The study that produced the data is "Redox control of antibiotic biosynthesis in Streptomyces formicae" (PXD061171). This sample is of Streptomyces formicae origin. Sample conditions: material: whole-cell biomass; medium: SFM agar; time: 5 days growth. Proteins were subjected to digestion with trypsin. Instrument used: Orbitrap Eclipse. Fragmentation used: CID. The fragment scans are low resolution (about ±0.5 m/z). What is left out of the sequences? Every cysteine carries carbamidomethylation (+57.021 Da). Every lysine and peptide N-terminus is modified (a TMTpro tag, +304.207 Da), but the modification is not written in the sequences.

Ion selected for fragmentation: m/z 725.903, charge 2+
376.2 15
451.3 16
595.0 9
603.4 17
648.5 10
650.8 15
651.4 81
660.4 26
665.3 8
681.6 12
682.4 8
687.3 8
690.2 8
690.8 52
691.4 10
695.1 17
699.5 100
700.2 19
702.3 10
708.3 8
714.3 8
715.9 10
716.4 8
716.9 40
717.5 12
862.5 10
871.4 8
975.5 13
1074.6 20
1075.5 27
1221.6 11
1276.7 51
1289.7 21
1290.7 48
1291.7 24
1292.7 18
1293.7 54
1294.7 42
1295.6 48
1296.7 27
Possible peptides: {"AGGLVCLVSDR": 0.99}
Elemental formula: C55[13C]7H108N16[15N]2O19S; Intensity explained: 21%; Bond coverage: 7 of 10; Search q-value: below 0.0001; Protein: Lauroyl (KY5_1310c, A0A291Q493); Position in protein: 184-194; Measured neutral mass: 1449.791 Da; Order not shown by the fragments: G2-L4, S9-D10
Peak labels: 376.2 -> b1 | 603.4 -> b4 | 702.3 -> b5 | 716.9 -> parent-H2O 2+ | 862.5 -> b6 | 975.5 -> b7 | 1074.6 -> b8 | 1075.5 -> y10 | 1276.7 -> b10